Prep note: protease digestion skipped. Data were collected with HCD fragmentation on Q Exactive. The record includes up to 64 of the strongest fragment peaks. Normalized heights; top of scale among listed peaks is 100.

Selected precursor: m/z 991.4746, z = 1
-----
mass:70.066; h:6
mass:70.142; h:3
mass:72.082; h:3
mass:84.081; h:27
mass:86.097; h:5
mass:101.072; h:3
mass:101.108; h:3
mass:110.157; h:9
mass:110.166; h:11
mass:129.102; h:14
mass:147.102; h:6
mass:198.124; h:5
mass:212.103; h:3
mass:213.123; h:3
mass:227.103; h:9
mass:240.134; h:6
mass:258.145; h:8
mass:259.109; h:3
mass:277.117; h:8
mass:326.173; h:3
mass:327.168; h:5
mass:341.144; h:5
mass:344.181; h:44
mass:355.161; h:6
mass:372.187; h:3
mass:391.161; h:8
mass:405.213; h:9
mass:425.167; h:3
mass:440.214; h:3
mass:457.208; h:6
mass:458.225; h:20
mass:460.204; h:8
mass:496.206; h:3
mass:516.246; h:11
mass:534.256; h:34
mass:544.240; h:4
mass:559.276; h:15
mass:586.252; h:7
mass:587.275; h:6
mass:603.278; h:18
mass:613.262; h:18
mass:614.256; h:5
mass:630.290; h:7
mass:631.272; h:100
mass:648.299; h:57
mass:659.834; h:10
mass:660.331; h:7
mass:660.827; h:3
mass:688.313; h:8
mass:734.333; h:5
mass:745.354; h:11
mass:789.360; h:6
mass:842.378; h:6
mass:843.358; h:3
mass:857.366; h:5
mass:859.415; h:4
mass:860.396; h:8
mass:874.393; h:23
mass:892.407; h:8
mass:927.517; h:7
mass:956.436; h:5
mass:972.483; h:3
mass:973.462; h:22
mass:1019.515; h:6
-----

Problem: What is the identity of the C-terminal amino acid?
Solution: Valine (V).

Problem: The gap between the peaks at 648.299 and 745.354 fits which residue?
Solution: Gap: 97.055 | Match: proline (P) | Residue mass: 97.053

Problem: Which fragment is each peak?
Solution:
344.181: y3 +PEV
458.225: y4 +N
734.333: y6 +FE
258.145: b2 +KE
405.213: b3 +F
534.256: b4 +E
648.299: b5 +N
745.354: b6 +P
874.393: b7 +E
326.173: y3-H2O
440.214: y4-H2O
516.246: b4-H2O
630.290: b5-H2O
631.272: b5-NH3
857.366: b7-NH3
101.108: a1
973.462: p-H2O
212.103: NP internal
227.103: PE internal
259.109: EF-H2O internal
277.117: EF internal
341.144: ENP internal
391.161: FEN internal
70.066: imm P
72.082: imm V
84.081: imm K-NH3

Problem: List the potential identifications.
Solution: KEFENPEV (0.99)

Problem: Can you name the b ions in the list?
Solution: b2, b3, b4, b5, b6 and b7.

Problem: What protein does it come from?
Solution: Double-strand-break repair protein rad21 homolog (RAD21, O60216), residues 418 to 425.

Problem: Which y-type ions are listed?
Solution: y3, y4 and y6.